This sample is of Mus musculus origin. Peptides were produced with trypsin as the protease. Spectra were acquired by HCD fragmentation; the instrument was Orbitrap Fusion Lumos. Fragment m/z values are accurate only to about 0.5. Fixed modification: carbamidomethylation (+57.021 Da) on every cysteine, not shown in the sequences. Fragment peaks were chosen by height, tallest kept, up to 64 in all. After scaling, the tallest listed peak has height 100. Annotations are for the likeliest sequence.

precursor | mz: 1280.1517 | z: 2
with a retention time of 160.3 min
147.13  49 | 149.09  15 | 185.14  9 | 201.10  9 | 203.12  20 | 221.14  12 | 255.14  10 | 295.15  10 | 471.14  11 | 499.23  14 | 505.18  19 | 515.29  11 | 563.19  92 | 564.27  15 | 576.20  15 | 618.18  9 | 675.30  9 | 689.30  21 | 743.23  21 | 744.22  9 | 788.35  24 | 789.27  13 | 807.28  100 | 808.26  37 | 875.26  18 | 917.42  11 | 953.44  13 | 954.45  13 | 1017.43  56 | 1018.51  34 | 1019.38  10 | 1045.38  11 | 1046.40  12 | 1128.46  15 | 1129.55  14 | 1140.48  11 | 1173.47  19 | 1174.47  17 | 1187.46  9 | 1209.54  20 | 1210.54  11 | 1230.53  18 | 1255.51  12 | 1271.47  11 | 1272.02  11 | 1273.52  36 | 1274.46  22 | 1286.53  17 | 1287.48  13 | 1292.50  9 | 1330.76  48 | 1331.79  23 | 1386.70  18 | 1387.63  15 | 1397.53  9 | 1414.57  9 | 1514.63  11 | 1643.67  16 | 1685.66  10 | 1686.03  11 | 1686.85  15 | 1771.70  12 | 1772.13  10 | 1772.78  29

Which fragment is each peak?
807.28 y7, 563.19 y5, 1017.43 y9, 147.13 y1, 808.26 y7 iso1, 1273.52 y12, 1018.51 y9 iso1, 788.35 b7, 1274.46 y12 iso1, 689.30 b6, 505.18 b4, 1173.47 b10, 1386.70 y13, 1174.47 b10 iso1, 1286.53 b11, 1387.63 y13 iso1, 1128.46 y10-NH3, 564.27 y5 iso1, 1287.48 b11 iso1, 1255.51 y12-H2O, 1771.70 y16, 1045.38 b9, 1514.63 y14, 917.42 b8, 618.18 b5, 1414.57 b13

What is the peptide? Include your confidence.
FDLEIAVEQQLGAQPLPFPGM(+15.99)DK
Confidence in the match: fairly confident

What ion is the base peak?
What appears at m/z 807.28 is y7, namely the last 7 residues (PFPGMDK), charge 1+.

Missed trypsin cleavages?
None.

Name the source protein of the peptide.
Cleavage and polyadenylation specificity factor subunit 4 (Cpsf4, Q8BQZ5), residues 13 to 35.